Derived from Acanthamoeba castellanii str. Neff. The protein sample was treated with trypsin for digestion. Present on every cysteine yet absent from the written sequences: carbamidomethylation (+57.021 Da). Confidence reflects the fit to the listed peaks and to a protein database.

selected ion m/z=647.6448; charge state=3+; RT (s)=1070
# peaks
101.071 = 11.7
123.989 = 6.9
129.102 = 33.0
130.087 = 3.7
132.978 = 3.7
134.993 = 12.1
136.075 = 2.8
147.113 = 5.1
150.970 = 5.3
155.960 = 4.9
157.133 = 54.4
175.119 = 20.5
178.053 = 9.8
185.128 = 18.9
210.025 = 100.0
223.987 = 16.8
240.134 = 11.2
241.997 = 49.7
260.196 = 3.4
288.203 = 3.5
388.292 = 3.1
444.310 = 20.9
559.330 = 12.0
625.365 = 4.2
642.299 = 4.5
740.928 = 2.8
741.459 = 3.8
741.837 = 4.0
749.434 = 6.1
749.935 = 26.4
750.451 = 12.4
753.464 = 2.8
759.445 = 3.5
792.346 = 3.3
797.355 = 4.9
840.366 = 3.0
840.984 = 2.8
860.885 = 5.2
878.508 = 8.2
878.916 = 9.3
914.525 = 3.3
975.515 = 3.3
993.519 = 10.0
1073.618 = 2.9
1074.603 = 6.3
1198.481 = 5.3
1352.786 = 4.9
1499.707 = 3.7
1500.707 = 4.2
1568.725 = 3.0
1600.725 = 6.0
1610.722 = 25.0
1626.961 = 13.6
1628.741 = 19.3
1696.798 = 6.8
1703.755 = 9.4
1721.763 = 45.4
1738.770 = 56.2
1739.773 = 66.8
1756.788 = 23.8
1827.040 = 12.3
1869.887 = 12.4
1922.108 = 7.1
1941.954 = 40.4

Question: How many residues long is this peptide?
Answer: It has 15 residues.

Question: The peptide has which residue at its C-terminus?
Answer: That is arginine (R).

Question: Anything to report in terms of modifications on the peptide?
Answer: No.

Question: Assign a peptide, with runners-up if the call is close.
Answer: AIQENYNDRYDDLRR
Certainty: confident, 99%

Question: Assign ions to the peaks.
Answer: y1 at 175.119, y3 at 444.310, y4 at 559.330, y7 at 993.519, y11 at 1499.707, y12 at 1628.741, y13 at 1756.788, y13++ at 878.916, y14 at 1869.887, b2 at 185.128, b13 at 1610.722, y7-H2O at 975.515, y11-NH3++ at 741.837, y13-H2O at 1738.770, y13-NH3 at 1739.773, b13-NH3++ at 797.355, a2 at 157.133, Imm-Q at 101.071, Imm-Y at 136.075, y11 M+1 at 1500.707

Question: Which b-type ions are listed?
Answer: b2 and b13.

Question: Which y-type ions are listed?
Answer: y1, y3, y4, y7, y11, y12, y13 and y14.

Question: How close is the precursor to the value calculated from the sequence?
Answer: theoretical_mz=647.6452; error=-0.6 ppm.

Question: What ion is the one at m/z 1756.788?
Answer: m/z 1756.788 = y13; the last 13 residues (QENYNDRYDDLRR), charge 1+.